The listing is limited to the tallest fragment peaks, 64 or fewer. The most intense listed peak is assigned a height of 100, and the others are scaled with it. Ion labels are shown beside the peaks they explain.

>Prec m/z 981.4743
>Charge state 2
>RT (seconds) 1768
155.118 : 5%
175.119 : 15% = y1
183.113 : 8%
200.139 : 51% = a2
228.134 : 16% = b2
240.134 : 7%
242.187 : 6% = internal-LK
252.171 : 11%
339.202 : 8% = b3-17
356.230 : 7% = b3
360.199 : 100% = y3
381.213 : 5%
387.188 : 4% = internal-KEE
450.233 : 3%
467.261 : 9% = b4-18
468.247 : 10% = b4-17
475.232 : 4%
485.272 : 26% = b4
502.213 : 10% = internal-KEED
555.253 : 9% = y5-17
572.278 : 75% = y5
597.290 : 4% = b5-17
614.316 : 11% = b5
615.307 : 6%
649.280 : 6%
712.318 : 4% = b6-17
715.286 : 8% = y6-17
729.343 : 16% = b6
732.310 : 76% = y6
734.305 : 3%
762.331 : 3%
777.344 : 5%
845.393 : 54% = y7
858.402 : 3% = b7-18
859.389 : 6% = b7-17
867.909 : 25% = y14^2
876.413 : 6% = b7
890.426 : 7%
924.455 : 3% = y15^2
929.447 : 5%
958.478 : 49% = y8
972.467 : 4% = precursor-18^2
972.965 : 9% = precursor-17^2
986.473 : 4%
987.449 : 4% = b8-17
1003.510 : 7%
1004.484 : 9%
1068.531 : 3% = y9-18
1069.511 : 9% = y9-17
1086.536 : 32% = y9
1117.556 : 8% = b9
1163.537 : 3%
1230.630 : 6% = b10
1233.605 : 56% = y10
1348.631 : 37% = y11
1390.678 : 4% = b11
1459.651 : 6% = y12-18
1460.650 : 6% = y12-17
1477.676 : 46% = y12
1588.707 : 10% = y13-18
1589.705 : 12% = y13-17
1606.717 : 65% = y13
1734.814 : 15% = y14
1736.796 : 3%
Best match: NLKEEDFQLLC(+57.02)PDGQR
Estimated confidence: very strong
Alternatives: none in contention
Modified residues: carbamidomethylation on C11
Calculated monoisotopic mass: 1960.9313 Da
Error: +1.4 ppm
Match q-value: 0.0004
Observed mass: 1960.934 Da

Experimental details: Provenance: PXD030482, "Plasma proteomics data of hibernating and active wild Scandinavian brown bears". Derived from Ursus arctos arctos. The sample: material: blood plasma (EDTA); extract: 50K MWCO filter permeate. For digestion, trypsin was used. The instrument was Q Exactive HF, and the fragmentation method was HCD.